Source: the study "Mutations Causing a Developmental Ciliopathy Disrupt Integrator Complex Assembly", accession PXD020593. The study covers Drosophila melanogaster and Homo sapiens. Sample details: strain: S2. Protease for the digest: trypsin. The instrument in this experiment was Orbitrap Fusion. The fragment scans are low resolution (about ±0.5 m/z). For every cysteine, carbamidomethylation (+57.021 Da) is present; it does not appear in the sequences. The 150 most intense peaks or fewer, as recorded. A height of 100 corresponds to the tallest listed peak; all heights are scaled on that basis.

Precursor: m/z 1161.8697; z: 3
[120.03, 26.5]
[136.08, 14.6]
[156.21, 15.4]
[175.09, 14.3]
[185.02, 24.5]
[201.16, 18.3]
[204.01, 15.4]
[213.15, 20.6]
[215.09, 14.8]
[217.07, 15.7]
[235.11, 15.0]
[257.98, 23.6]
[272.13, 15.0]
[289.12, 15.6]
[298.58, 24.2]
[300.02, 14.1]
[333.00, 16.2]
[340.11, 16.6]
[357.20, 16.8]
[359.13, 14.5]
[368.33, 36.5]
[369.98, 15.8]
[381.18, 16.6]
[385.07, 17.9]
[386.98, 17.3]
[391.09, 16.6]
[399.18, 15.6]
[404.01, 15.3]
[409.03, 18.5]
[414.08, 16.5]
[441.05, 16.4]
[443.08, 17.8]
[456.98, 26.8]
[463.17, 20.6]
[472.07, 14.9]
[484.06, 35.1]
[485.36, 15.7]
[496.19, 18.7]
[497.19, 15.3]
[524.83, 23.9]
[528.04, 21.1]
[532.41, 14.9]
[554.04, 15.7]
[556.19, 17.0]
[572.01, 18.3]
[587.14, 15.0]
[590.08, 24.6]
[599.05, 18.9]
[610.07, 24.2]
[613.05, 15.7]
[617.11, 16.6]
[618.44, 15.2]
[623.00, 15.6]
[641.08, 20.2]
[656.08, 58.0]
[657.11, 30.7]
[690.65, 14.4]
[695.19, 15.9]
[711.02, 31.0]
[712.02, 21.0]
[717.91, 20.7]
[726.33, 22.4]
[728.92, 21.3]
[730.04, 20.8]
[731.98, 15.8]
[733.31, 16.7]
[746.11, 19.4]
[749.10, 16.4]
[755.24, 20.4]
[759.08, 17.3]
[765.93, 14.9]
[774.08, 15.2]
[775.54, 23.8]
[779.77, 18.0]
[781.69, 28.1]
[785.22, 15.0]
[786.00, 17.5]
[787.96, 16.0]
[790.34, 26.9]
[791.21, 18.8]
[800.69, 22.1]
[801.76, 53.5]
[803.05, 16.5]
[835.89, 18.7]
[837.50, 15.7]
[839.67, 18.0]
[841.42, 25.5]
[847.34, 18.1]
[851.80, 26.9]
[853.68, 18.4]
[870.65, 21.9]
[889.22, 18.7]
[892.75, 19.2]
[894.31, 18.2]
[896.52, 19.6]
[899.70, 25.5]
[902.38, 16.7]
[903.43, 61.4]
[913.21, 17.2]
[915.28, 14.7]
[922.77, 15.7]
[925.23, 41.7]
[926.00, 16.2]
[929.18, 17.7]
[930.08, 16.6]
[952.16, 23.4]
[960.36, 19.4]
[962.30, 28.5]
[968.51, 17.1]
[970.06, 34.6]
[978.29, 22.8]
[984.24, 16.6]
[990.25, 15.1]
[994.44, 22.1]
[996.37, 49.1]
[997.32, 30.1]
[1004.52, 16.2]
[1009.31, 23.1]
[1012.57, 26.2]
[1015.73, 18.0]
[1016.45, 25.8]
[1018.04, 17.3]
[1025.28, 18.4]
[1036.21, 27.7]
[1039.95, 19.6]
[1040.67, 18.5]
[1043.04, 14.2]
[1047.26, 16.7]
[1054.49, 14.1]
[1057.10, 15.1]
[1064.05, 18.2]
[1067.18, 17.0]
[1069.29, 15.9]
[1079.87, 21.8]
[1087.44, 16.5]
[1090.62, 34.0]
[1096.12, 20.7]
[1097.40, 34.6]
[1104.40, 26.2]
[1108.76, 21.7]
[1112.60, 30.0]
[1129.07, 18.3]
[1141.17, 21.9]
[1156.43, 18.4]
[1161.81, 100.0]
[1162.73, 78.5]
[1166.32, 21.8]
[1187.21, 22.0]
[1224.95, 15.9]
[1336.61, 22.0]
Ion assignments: 175.09: y1+, 289.12: b4+, 443.08: b6-H2O+, 484.06: y4+, 572.01: b7-H2O+, 590.08: b7+, 599.05: y5+, 656.08: y6+, 657.11: y6+ M+1, 755.24: y7+, 889.22: b10+, 903.43: b20++, 925.23: y9+, 996.37: y10+, 997.32: y10+ M+1, 1040.67: y22++, 1104.40: b12+ or y23++, 1166.32: y12+
Possible sequences:
1. GSGSGDEPTTSQATQSAGDAVQAVDGLAGLVGDDGHR 90%
Precursor mass error: +2.6 ppm; Explained intensity: 16%; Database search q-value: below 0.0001; Precursor neutral mass: 3482.587 Da; Order not fixed by the main ion series: G1-S4, G5-E7, P8-T10, S11-Q15, S16-A20, V21-D25, G26-L27, G29-L30, D34-H36